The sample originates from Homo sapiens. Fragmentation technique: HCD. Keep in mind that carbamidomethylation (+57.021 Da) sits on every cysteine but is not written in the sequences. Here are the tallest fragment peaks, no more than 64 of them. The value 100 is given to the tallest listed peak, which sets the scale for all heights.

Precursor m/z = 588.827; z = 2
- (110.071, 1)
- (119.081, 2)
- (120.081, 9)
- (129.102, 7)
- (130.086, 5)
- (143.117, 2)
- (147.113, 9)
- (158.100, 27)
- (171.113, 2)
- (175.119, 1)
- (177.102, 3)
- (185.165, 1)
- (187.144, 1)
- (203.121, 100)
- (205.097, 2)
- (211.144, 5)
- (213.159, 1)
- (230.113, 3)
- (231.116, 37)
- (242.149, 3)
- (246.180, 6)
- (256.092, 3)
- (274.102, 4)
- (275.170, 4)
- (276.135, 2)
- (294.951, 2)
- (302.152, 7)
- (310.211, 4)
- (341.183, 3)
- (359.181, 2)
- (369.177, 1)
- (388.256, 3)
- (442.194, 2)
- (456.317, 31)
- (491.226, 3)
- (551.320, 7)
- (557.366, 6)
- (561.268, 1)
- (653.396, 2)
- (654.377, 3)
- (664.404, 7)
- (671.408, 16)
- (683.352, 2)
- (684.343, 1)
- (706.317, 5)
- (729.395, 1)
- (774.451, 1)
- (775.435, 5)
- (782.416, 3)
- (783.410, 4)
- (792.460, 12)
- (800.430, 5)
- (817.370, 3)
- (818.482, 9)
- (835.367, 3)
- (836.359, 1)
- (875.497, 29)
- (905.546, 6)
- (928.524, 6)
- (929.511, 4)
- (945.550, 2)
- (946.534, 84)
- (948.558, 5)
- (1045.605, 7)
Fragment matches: 203.121 a2 | 946.534 y9 | 231.116 b2 | 456.317 y4 | 875.497 y8 | 671.408 y6 | 147.113 y1 | 818.482 y7 | 120.081 F immonium | 1045.605 y10 | 302.152 b3 | 129.102 y1-H2O | 246.180 y2 | 557.366 y5 | 928.524 y9-H2O | 130.086 y1-NH3 | 211.144 internal PL | 929.511 y9-NH3 | 310.211 internal PLV | 654.377 y6-NH3 | 177.102 internal GF-CO | 171.113 internal VA | 205.097 internal GF | 143.117 internal VA-CO | 653.396 y6-H2O | 276.135 internal AGF | 185.165 internal LV-CO | 213.159 internal LV
Candidates:
* MVAGFNTPLVK: 99%
Mods: none
Chemical formula: C54H89N13O14S
Share of listed intensity explained: 74%
Species: Homo sapiens
Neutral mass: 1175.639 Da
Further peaks fit a co-eluting peptide: GDTIQLYLGAK/2 at m/z 589.82, with 274.102 b3 | 275.170 y3 | 388.256 y4 | 551.320 y5 | 664.404 y6 | 792.460 y7 | 905.546 y8